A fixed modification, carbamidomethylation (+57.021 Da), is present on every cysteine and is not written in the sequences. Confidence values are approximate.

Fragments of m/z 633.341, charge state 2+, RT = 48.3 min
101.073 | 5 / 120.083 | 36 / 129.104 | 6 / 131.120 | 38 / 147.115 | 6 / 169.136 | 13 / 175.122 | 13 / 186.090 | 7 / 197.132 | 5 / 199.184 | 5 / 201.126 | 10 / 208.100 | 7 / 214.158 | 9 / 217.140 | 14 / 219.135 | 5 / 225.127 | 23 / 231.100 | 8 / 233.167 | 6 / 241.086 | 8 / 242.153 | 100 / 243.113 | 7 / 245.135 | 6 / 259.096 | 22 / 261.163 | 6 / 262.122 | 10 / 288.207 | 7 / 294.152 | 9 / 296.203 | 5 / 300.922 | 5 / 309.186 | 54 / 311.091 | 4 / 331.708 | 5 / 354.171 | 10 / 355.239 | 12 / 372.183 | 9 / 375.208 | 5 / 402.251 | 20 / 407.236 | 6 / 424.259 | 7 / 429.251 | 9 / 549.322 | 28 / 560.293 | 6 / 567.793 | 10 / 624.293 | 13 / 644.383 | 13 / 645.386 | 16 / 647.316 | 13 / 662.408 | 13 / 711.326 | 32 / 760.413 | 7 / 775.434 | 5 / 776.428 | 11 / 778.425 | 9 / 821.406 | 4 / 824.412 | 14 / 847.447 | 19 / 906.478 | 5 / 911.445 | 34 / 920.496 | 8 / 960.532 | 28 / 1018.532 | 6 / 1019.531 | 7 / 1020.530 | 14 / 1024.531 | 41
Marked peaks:
y1 +K	147.115
y2 +M[Oxidation]	294.152
y3 +L	407.236
y5 +GC	624.293
y6 +S	711.326
y7 +I	824.412
y8 +S	911.445
y9 +L	1024.531
b2 +LQ	242.153
b3 +L	355.239
y1-H2O	129.104
y5-CH4SO	560.293
y7-CH4SO	760.413
y8-CH4SO	847.447
y9-CH4SO	960.532
y10-H2O++	567.793
b2-NH3	225.127
b4-H2O	424.259
a2	214.158
imm Q	101.073
Likeliest peptide: LQLSISGCLM[Oxidation]K
Confidence: 99%
Other possibilities: none in contention
PTMs: oxidation on M10
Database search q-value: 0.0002
Organism: Brochothrix thermosphacta

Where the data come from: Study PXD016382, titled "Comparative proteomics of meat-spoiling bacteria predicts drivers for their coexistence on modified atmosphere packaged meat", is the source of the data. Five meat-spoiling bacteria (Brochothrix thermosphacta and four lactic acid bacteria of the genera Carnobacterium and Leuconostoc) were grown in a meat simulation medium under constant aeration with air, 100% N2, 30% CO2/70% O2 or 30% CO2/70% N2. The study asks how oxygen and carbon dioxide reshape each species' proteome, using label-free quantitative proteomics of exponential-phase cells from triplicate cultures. Sample conditions: material: bacterial cells; medium: meat simulation medium; time: exponential growth phase. Cleavage enzyme: trypsin. The fragmentation method was HCD, and the measurements were made on Q Exactive HF-X.